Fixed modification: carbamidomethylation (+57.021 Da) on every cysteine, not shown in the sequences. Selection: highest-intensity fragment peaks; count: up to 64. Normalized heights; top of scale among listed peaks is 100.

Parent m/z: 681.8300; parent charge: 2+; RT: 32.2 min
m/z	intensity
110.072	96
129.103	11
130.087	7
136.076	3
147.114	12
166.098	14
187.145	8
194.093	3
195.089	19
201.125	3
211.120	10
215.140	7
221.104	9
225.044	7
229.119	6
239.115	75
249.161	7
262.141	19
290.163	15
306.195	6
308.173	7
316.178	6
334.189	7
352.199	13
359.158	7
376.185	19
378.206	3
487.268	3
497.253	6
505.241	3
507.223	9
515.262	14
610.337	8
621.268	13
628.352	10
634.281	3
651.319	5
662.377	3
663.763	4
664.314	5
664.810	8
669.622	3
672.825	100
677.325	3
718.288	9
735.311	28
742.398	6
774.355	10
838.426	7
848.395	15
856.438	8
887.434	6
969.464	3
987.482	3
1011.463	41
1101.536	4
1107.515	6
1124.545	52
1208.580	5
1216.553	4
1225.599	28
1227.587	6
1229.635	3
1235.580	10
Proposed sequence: HTIYINNMNDK 0.99
Modified residues: none | Intensity explained: 81% | Backbone bonds with an ion: 10 of 10 | Protein match: U2 small nuclear ribonucleoprotein B'' (SNRPB2, P08579) | Position in protein: 7-17 | Organism: Homo sapiens
Annotated peaks:
110.07	Imm-H
129.10	y1-H2O
130.09	y1-NH3
136.08	Imm-Y
147.11	y1
187.15	internal TI-CO
211.12	a2
215.14	internal TI
221.10	b2-H2O
239.12	b2
262.14	y2
334.19	b3-H2O
352.20	b3
359.16	y3-NH3
376.19	y3
378.21	internal TIY
487.27	a4
497.25	b4-H2O
505.24	internal YINN
507.22	y4
515.26	b4
610.34	b5-H2O
621.27	y5
628.35	b5
672.83	prec-H2O++
718.29	y6-NH3
735.31	y6
742.40	b6
838.43	b7-H2O
848.40	y7
856.44	b7
969.46	b8-H2O
987.48	b8
1011.46	y8
1101.54	b9
1107.52	y9-NH3
1124.55	y9
1208.58	y10-NH3
1216.55	b10
1225.60	y10

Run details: Sample organism: Homo sapiens. Fragmentation was carried out by HCD.